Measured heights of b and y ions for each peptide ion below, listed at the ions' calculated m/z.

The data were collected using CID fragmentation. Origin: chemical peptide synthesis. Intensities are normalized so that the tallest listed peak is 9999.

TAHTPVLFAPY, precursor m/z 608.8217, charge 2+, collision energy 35
182.081 = 36 (y1); 279.134 = 6210 (y2); 304.164 = 2 (b6++); 310.151 = 31 (b3); 350.171 = 2671 (y3);
360.706 = 3 (b7++); 411.199 = 128 (b4); 434.240 = 29 (b8++); 469.758 = 248 (b9++); 497.239 = 367 (y4);
518.285 = 773 (b10++); 558.298 = 7 (y10++); 709.392 = 10 (y6); 720.404 = 773 (b7); 806.445 = 473 (y7);
867.472 = 4096 (b8); 907.492 = 25 (y8); 938.509 = 9999 (b9); 1044.551 = 21 (y9)

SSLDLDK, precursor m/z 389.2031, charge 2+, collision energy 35
147.113 = 1627 (y1); 175.071 = 3235 (b2); 262.140 = 339 (y2); 288.155 = 201 (b3); 302.171 = 527 (y5++);
345.687 = 276 (y6++); 375.224 = 707 (y3); 403.182 = 336 (b4); 490.251 = 2883 (y4); 516.266 = 150 (b5);
603.335 = 9999 (y5); 631.293 = 276 (b6); 690.367 = 539 (y6)

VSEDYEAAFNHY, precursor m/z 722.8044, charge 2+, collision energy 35
316.150 = 103 (b3); 319.140 = 1384 (y2); 426.188 = 14 (y7++); 431.177 = 1747 (b4); 433.183 = 3176 (y3);
507.719 = 140 (y8++); 580.251 = 9999 (y4); 594.241 = 1799 (b5); 629.754 = 1411 (y10++); 632.267 = 2331 (b11++);
651.289 = 7885 (y5); 673.270 = 1355 (y11++); 723.283 = 18 (b6); 794.320 = 2358 (b7); 851.368 = 6474 (y7);
865.357 = 3383 (b8); 1012.426 = 1620 (b9); 1014.432 = 3401 (y8); 1126.469 = 286 (b10); 1129.458 = 2793 (y9);
1258.501 = 1866 (y10); 1263.528 = 166 (b11); 1345.533 = 614 (y11)

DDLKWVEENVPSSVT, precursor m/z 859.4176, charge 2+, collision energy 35
306.166 = 66 (y3); 344.145 = 97 (b3); 393.198 = 106 (y4); 472.240 = 512 (b4); 490.251 = 6620 (y5);
508.240 = 115 (b8++); 565.262 = 44 (b9++); 589.319 = 853 (y6); 614.796 = 211 (b10++); 658.320 = 294 (b5);
663.322 = 77 (b11++); 687.849 = 40 (y12++); 703.362 = 508 (y7); 706.838 = 127 (b12++); 750.354 = 429 (b13++);
757.388 = 1992 (b6); 799.888 = 2209 (b14++); 801.904 = 199 (y14++); 832.405 = 1050 (y8); 886.430 = 1072 (b7);
961.447 = 1222 (y9); 1015.473 = 788 (b8); 1060.516 = 240 (y10); 1129.516 = 854 (b9); 1228.584 = 9999 (b10);
1246.595 = 652 (y11); 1325.637 = 98 (b11); 1374.690 = 70 (y12); 1412.669 = 165 (b12); 1487.774 = 6 (y13);
1499.701 = 140 (b13)

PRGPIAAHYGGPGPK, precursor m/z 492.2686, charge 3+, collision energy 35
147.113 = 138 (y1); 156.095 = 28 (b3++); 204.621 = 53 (b4++); 228.134 = 182 (y5++); 244.166 = 423 (y2);
254.161 = 515 (b2); 261.163 = 352 (b5++); 296.682 = 296 (b6++); 301.187 = 561 (y3); 311.183 = 84 (b3);
332.200 = 438 (b7++); 398.240 = 920 (y4); 400.730 = 7294 (b8++); 406.706 = 6723 (y8++); 408.235 = 585 (b4);
442.225 = 1625 (y9++); 455.261 = 879 (y5); 477.743 = 1135 (y10++); 482.262 = 5248 (b9++); 510.772 = 398 (b10++);
512.283 = 7377 (y6); 521.319 = 806 (b5); 534.285 = 94 (y11++); 539.283 = 1083 (b11++); 582.812 = 329 (y12++);
587.809 = 400 (b12++); 592.357 = 2086 (b6); 611.322 = 1546 (y13++); 616.320 = 6679 (b13++); 663.394 = 8598 (b7);
664.847 = 3606 (b14++); 675.346 = 9999 (y7); 689.373 = 224 (y14++); 800.453 = 582 (b8); 812.405 = 1556 (y8);
883.442 = 310 (y9); 954.479 = 91 (y10); 963.516 = 34 (b9); 1020.537 = 35 (b10); 1077.559 = 56 (b11);
1164.616 = 33 (y12); 1174.612 = 6 (b12); 1221.637 = 13 (y13)

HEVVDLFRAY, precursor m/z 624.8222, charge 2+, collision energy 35
182.081 = 27 (y1); 253.118 = 67 (y2); 267.109 = 4138 (b2); 335.190 = 8 (y5++); 366.177 = 1894 (b3);
409.219 = 772 (y3); 442.237 = 59 (y7++); 465.246 = 1131 (b4); 498.767 = 2098 (b8++); 534.285 = 2041 (b9++);
556.288 = 1454 (y4); 556.293 = 1454 (y9++); 580.273 = 2529 (b5); 669.372 = 4406 (y5); 693.357 = 702 (b6);
784.399 = 3437 (y6); 840.425 = 471 (b7); 883.467 = 5795 (y7); 982.536 = 9999 (y8); 996.526 = 64 (b8);
1067.563 = 91 (b9); 1111.578 = 3071 (y9)

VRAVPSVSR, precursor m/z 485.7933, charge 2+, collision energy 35
175.119 = 2588 (y1); 256.177 = 2035 (b2); 262.151 = 377 (y2); 262.171 = 377 (b5++); 273.156 = 225 (y5++);
305.687 = 231 (b6++); 322.690 = 127 (y6++); 327.214 = 903 (b3); 355.221 = 334 (b7++); 358.208 = 172 (y7++);
361.219 = 460 (y3); 398.737 = 1500 (b8++); 426.282 = 3237 (b4); 436.259 = 1219 (y8++); 448.251 = 818 (y4);
523.335 = 440 (b5); 545.304 = 9999 (y5); 610.367 = 2335 (b6); 644.373 = 2927 (y6); 709.436 = 3720 (b7);
715.410 = 9721 (y7); 796.468 = 3913 (b8); 871.511 = 6 (y8)

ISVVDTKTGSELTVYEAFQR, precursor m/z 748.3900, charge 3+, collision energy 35
225.627 = 52 (y3++); 261.145 = 191 (y4++); 300.192 = 285 (b3); 303.178 = 829 (y2); 325.666 = 82 (y5++);
372.219 = 338 (b7++); 399.260 = 976 (b4); 407.198 = 287 (y6++); 450.246 = 3401 (y3); 451.253 = 915 (b9++);
456.732 = 276 (y7++); 507.256 = 329 (y8++); 514.287 = 514 (b5); 521.283 = 3227 (y4); 559.290 = 751 (b11++);
615.335 = 1814 (b6); 615.832 = 453 (b12++); 628.320 = 608 (y10++); 650.326 = 3925 (y5); 666.356 = 3293 (b13++);
671.836 = 931 (y11++); 700.346 = 851 (y12++); 715.891 = 3584 (b14++); 797.422 = 2102 (b15++); 813.389 = 9999 (y6);
844.477 = 462 (b8); 861.943 = 2300 (b16++); 865.441 = 792 (y15++); 897.462 = 3752 (b17++); 901.499 = 764 (b9);
912.457 = 2123 (y7); 970.996 = 1826 (b18++); 972.489 = 1622 (y17++); 988.531 = 456 (b10); 1013.505 = 2293 (y8);
1022.023 = 1340 (y18++); 1065.539 = 287 (y19++); 1117.573 = 385 (b11); 1126.589 = 203 (y9); 1230.658 = 573 (b12);
1255.632 = 24 (y10); 1331.705 = 155 (b13); 1342.664 = 88 (y11); 1430.774 = 307 (b14); 1593.837 = 69 (b15);
1729.875 = 24 (y15)

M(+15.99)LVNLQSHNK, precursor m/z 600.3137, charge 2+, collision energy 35
261.127 = 3879 (b2); 261.156 = 3879 (y2); 307.156 = 10 (y5++); 360.195 = 4248 (b3); 363.698 = 43 (y6++);
398.215 = 918 (y3); 420.720 = 268 (y7++); 470.239 = 1667 (b8++); 470.254 = 1667 (y8++); 474.238 = 822 (b4);
485.247 = 3725 (y4); 526.796 = 746 (y9++); 527.261 = 746 (b9++); 587.322 = 1693 (b5); 613.305 = 1913 (y5);
715.381 = 807 (b6); 726.389 = 2158 (y6); 802.413 = 314 (b7); 840.432 = 9999 (y7); 939.472 = 6913 (b8);
939.501 = 6913 (y8); 1052.585 = 378 (y9); 1053.515 = 868 (b9)

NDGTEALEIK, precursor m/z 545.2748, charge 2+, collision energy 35
230.077 = 3415 (b2); 260.197 = 2372 (y2); 287.099 = 627 (b3); 287.184 = 627 (y5++); 388.146 = 2376 (b4);
389.239 = 2951 (y3); 402.229 = 95 (y7++); 430.740 = 238 (y8++); 488.253 = 760 (y9++); 502.324 = 2134 (y4);
517.189 = 1210 (b5); 573.361 = 3105 (y5); 588.226 = 437 (b6); 701.310 = 1079 (b7); 702.403 = 6161 (y6);
803.451 = 2232 (y7); 830.353 = 1133 (b8); 860.472 = 9999 (y8); 943.437 = 1217 (b9); 975.499 = 497 (y9)

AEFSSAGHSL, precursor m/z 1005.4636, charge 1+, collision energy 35
348.155 = 48 (b3); 356.193 = 914 (y3); 413.214 = 1073 (y4); 435.187 = 29 (b4); 484.251 = 839 (y5);
522.219 = 91 (b5); 571.283 = 984 (y6); 593.257 = 223 (b6); 650.278 = 376 (b7); 658.315 = 1177 (y7);
787.337 = 9999 (b8); 805.384 = 3437 (y8); 874.369 = 8471 (b9); 934.427 = 146 (y9)

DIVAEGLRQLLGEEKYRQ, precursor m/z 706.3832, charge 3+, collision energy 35
229.118 = 911 (b2); 297.672 = 183 (y4++); 303.178 = 253 (y2); 328.187 = 860 (b3); 362.193 = 120 (y5++);
399.224 = 359 (b4); 455.225 = 1041 (y7++); 466.241 = 1268 (y3); 491.769 = 532 (b9++); 511.767 = 675 (y8++);
528.266 = 232 (b5); 548.311 = 425 (b10++); 568.309 = 472 (y9++); 585.288 = 371 (b6); 594.336 = 1282 (y4);
604.854 = 873 (b11++); 632.338 = 399 (y10++); 633.364 = 295 (b12++); 697.886 = 744 (b13++); 698.372 = 744 (b7);
710.389 = 40 (y11++); 723.378 = 860 (y5); 762.407 = 71 (b14++); 766.931 = 638 (y12++); 795.442 = 2578 (y13++);
826.454 = 128 (b15++); 852.421 = 704 (y6); 854.473 = 814 (b8); 859.963 = 4004 (y14++); 895.481 = 9999 (y15++);
907.986 = 362 (b16++); 909.442 = 3586 (y7); 945.016 = 9828 (y16++); 982.532 = 1631 (b9); 986.037 = 2627 (b17++);
1001.558 = 132 (y17++); 1022.527 = 1284 (y8); 1095.616 = 1384 (b10); 1135.611 = 159 (y9); 1208.700 = 681 (b11);
1263.669 = 19 (y10); 1265.721 = 338 (b12); 1394.764 = 239 (b13); 1419.770 = 14 (y11); 1523.806 = 189 (b14)

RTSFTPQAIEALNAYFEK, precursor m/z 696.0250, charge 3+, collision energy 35
212.116 = 7 (y3++); 258.156 = 258 (b2); 276.155 = 395 (y2); 293.647 = 6 (y4++); 297.156 = 117 (b5++);
329.166 = 28 (y5++); 345.188 = 172 (b3); 386.187 = 44 (y6++); 409.711 = 397 (b7++); 423.224 = 5278 (y3);
442.729 = 262 (y7++); 445.230 = 1867 (b8++); 478.248 = 242 (y8++); 501.772 = 2861 (b9++); 542.769 = 962 (y9++);
566.293 = 4797 (b10++); 586.287 = 5141 (y4); 593.304 = 3740 (b5); 599.311 = 450 (y10++); 601.812 = 7372 (b11++);
634.830 = 209 (y11++); 657.324 = 1983 (y5); 658.354 = 6948 (b12++); 690.357 = 139 (b6); 715.375 = 1789 (b13++);
747.385 = 586 (y13++); 750.894 = 9999 (b14++); 771.367 = 6308 (y6); 797.909 = 113 (y14++); 818.416 = 1339 (b7);
871.443 = 128 (y15++); 884.451 = 3064 (y7); 889.453 = 2158 (b8); 955.488 = 2409 (y8); 965.483 = 62 (y17++);
970.481 = 3733 (b17++); 1002.537 = 715 (b9); 1084.531 = 2189 (y9); 1131.579 = 227 (b10); 1197.615 = 286 (y10);
1202.616 = 183 (b11); 1268.652 = 92 (y11); 1315.700 = 25 (b12); 1429.743 = 9 (b13); 1493.763 = 11 (y13)